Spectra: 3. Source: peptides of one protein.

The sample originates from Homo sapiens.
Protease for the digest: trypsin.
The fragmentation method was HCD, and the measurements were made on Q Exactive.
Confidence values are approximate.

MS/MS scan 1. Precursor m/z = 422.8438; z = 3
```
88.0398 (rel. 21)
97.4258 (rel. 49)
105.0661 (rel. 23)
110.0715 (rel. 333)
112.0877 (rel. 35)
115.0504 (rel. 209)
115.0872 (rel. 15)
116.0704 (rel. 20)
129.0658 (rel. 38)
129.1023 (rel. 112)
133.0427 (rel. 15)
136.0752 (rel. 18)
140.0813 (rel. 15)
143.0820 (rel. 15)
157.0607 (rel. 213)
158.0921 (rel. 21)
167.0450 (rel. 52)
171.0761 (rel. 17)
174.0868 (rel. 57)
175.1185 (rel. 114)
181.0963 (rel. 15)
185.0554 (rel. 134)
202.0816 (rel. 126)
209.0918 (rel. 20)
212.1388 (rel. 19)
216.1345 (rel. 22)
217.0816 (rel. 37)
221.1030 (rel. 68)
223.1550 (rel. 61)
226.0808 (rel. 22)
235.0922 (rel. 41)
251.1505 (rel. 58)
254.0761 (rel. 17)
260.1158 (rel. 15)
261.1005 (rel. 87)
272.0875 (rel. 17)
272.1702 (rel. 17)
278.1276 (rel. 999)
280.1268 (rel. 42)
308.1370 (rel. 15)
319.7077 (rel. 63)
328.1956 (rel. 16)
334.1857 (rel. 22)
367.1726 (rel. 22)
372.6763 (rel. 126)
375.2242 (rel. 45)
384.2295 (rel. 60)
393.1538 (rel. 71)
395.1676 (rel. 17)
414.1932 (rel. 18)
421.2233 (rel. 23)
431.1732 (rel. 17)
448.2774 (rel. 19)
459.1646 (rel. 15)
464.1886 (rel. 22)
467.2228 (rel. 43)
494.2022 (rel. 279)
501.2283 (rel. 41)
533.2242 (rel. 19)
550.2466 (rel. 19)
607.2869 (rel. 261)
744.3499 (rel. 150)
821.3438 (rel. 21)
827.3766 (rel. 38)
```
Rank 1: SNSSM[+15.9949]HITDCR
Assignment confidence: 0.99
Identified fragments:
  278.1276 y2
  110.0715 imm. H
  494.2022 y4
  607.2869 y5
  744.3499 y6
  185.0554 b2-NH3
  202.0816 b2
  372.6763 y6 2+
  175.1185 y1
  261.1005 y2-NH3
  393.1538 y3
  223.1550 HI-CO internal
  251.1505 HI internal
  174.0868 a2
  467.2228 HITD internal
  501.2283 y9-CH4SO 2+
  827.3766 y7-CH4SO
  217.0816 TD internal
  112.0877 imm. R-NH3
  158.0921 y1-NH3
  88.0398 imm. D
  533.2242 y9 2+
  272.0875 b3-NH3
  260.1158 y2-H2O
  459.1646 SSM[+15.9949]H internal

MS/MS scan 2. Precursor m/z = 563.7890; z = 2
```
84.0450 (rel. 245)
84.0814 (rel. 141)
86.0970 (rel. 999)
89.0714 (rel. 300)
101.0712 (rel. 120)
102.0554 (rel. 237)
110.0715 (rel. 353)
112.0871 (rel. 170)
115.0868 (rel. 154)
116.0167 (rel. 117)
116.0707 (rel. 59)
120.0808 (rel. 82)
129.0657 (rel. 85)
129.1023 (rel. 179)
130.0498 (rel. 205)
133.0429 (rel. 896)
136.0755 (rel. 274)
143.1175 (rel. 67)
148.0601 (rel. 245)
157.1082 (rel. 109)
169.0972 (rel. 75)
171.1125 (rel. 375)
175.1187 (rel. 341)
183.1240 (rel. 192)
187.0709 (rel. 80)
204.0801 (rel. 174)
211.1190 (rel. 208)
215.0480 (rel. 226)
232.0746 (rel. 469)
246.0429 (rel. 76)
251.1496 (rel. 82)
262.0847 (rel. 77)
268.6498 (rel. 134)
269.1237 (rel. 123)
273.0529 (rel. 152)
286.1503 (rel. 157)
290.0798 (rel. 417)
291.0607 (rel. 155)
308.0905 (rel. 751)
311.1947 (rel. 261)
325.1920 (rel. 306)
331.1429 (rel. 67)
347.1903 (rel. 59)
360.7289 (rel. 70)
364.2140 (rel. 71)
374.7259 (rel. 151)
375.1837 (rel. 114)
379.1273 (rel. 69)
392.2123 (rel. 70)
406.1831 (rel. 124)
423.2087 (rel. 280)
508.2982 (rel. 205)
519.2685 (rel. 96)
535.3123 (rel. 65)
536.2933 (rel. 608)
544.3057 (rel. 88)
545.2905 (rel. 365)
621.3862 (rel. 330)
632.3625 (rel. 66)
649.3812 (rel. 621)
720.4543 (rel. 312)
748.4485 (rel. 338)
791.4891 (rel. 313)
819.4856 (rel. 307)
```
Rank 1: ERHIIVAC[+57.0215]E
Assignment confidence: 0.90
Also possible: REHIIVAC[+57.0215]E 0.10
Identified fragments under the best match:
  86.0970 imm. L/I
  133.0429 imm. C(cam)
  308.0905 y2
  649.3812 b5
  536.2933 b4
  232.0746 AC[+57.0215] internal
  290.0798 y2-H2O
  171.1125 VA internal
  110.0715 imm. H
  748.4485 b6
  621.3862 a5
  791.4891 a7
  720.4543 a6
  819.4856 b7
  325.1920 b5 2+
  423.2087 b3
  84.0450 imm. E-H2O
  148.0601 y1
  102.0554 a1
  130.0498 y1-H2O
  508.2982 a4
  204.0801 AC[+57.0215]-CO internal
  112.0871 imm. R-NH3
  286.1503 b2
  374.7259 b6 2+
  268.6498 b4 2+
  406.1831 b3-NH3
  269.1237 b2-NH3
  519.2685 b4-NH3
  251.1496 HI internal
  379.1273 y3
  143.1175 VA-CO internal
  331.1429 VAC[+57.0215] internal

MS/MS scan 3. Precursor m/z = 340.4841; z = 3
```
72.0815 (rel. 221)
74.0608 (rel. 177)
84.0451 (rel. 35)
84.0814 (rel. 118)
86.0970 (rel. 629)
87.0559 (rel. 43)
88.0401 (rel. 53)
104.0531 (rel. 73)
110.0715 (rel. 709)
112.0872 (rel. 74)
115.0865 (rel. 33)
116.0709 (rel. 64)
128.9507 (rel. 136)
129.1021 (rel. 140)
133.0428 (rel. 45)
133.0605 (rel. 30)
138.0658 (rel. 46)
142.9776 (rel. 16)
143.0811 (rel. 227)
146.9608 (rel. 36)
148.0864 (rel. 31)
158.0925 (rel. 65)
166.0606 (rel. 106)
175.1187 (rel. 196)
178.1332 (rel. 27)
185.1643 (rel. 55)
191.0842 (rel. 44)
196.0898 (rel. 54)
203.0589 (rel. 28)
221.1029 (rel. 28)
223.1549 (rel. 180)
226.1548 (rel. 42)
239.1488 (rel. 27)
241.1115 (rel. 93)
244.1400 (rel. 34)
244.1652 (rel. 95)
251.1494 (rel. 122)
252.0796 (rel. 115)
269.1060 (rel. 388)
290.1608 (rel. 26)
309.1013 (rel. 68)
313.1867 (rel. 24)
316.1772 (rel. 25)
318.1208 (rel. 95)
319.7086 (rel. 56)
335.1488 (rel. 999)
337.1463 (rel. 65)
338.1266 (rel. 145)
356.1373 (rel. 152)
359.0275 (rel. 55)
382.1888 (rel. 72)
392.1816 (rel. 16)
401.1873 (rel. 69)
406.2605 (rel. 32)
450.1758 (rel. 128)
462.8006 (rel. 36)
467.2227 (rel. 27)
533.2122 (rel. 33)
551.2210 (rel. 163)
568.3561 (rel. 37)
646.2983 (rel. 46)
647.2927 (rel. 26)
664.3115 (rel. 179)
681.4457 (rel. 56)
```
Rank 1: SMHITDC[+57.0215]R
Assignment confidence: 0.99
Identified fragments:
  335.1488 y2
  110.0715 imm. H
  86.0970 imm. L/I
  269.1060 MH internal
  175.1187 y1
  223.1549 HI-CO internal
  664.3115 y5
  74.0608 imm. T
  551.2210 y4
  356.1373 b3
  338.1266 b3-H2O
  450.1758 y3
  251.1494 HI internal
  318.1208 y2-NH3
  241.1115 MH-CO internal
  112.0872 imm. R-NH3
  104.0531 imm. M
  382.1888 MHI internal
  401.1873 y6 2+
  158.0925 y1-NH3
  88.0401 imm. D
  646.2983 y5-H2O
  133.0428 imm. C(cam)
  191.0842 a2
  533.2122 y4-H2O
  467.2227 HITD internal
  392.1816 y6-H2O 2+

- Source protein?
  Ribonuclease pancreatic (RNASE1, P07998).

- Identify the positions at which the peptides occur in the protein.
  SNSSMHITDCR (103-113), SMHITDCR (106-113), ERHIIVACE (131-139).

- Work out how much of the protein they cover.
  Coverage: 20 of 156 residues, 13%.